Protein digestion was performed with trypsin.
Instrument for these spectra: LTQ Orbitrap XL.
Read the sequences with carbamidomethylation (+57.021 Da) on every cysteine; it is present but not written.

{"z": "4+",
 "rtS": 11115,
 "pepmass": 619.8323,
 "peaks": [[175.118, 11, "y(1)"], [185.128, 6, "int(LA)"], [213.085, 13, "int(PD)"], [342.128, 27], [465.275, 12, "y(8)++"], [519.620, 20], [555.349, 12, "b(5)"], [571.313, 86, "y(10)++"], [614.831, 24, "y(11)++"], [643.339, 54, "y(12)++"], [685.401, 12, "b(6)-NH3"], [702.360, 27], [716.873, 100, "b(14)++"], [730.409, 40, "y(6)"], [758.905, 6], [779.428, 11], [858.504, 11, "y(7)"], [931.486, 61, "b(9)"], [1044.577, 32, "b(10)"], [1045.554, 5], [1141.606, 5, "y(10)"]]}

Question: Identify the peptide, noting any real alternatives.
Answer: KLAEIFDGGIFGSPDAKEEIIAR, 99%

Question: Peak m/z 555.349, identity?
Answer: It is b(5) at m/z 555.349: the first 5 residues (KLAEI), charge 1+.

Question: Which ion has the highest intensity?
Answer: The signal at m/z 716.873 is annotated b(14)++: the first 14 residues (KLAEIFDGGIFGSP), charge 2+.